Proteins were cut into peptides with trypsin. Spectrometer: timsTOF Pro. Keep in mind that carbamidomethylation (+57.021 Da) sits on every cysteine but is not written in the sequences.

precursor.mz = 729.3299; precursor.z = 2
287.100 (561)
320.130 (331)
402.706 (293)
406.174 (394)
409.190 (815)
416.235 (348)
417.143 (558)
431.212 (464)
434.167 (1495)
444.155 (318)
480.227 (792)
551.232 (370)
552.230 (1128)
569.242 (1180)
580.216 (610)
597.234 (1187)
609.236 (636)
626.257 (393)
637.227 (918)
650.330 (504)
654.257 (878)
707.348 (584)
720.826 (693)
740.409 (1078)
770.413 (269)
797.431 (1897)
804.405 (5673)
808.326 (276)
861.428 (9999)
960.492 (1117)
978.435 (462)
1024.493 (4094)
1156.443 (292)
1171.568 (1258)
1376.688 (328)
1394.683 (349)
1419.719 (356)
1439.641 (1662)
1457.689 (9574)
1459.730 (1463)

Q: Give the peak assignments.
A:
mz,ion
409.190,y3 +SM[+15.9949]R
480.227,y4 +A
650.330,y6 +GI
707.348,y7 +G
804.405,y8 +P
402.706,y8^2+
861.428,y9 +G
431.212,y9^2+
1024.493,y10 +Y
1171.568,y11 +F
287.100,b3 +NGD
434.167,b4 +F
597.234,b5 +Y
654.257,b6 +G
808.326,b8 +PG
978.435,b10 +GI
740.409,y8-CH4SO
797.431,y9-CH4SO
960.492,y10-CH4SO
417.143,b4-NH3
637.227,b6-NH3
406.174,a4
626.257,a6
720.826,p-NH3^2+

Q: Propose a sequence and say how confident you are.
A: {"NGDFYGPGGIASM[+15.9949]R": 0.99}

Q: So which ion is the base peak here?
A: m/z 861.428 is identified as y9, representing the last 9 residues (GPGGIASMR), charge 1+.

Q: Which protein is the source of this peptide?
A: WW domain-containing oxidoreductase (AM587_10010599, W2IX49), residues 280 to 293 (not unique: other genes encoding it, 1).